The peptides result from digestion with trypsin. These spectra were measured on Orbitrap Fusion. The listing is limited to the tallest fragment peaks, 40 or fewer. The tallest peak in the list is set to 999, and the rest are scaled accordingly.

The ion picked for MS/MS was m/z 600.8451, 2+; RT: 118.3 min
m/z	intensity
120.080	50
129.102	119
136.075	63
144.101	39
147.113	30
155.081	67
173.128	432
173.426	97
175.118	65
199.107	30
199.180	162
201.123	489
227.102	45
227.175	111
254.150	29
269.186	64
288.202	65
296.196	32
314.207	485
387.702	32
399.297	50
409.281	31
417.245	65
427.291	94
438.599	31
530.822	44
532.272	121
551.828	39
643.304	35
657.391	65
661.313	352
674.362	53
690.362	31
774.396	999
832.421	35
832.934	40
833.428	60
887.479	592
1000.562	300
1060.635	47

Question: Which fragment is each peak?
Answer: [(175.118, "y1 +R"), (288.202, "y2 +L"), (417.245, "y3 +E"), (532.272, "y4 +D"), (661.313, "y5 +E"), (774.396, "y6 +L"), (387.702, "y6 2+"), (887.479, "y7 +I"), (1000.562, "y8 +L"), (201.123, "b2 +SL"), (314.207, "b3 +L"), (427.291, "b4 +I"), (643.304, "y5-H2O"), (296.196, "b3-H2O"), (409.281, "b4-H2O"), (173.128, "a2"), (399.297, "a4"), (199.180, "int(LL-CO)"), (227.175, "int(LL)")]

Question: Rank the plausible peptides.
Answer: SLLILEDELR
Chance of being right: 99%
Close rivals: none in contention